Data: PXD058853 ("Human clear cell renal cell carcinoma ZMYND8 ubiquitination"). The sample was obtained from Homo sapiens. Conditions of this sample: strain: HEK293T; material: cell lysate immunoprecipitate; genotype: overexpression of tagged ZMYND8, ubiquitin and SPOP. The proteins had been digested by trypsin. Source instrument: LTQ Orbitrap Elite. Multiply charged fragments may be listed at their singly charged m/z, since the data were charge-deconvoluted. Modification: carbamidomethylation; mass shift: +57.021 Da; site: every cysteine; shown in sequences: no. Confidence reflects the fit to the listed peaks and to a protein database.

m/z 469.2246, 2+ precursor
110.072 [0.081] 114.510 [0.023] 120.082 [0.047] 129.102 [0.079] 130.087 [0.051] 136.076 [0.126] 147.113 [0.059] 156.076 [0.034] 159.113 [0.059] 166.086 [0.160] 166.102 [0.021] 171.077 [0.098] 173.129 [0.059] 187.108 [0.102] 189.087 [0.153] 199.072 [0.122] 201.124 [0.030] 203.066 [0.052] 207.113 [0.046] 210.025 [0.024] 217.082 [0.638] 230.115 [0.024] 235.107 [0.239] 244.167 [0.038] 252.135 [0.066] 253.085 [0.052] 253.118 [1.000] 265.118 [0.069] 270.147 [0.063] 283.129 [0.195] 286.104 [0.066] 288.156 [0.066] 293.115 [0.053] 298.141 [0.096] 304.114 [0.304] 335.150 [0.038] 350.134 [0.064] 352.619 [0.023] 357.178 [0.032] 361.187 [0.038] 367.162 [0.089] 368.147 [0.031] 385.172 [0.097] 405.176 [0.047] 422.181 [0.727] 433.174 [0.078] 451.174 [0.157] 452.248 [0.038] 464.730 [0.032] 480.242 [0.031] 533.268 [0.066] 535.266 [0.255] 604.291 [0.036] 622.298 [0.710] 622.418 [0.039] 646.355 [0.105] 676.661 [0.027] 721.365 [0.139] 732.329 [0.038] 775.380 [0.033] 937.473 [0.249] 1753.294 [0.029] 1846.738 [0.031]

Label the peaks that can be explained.
- 335.150: y2 +CR
- 422.181: y3 +S
- 535.266: y4 +I
- 622.298: y5 +S
- 721.365: y6 +V
- 361.187: y6++
- 217.082: b2 +ES
- 604.291: y5-H2O
- 199.072: b2-H2O
- 298.141: b3-H2O
- 385.172: b4-H2O
- 189.087: a2
- 288.156: a3
- 159.113: int. SV-CO
- 173.129: int. SI-CO
- 187.108: int. SV
- 201.124: int. SI

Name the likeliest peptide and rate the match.
ESVSISCR
Estimated confidence: 99%

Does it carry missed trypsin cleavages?
It has none.

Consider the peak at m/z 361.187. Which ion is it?
m/z 361.187 is y6++: the last 6 residues (VSISCR), charge 2+.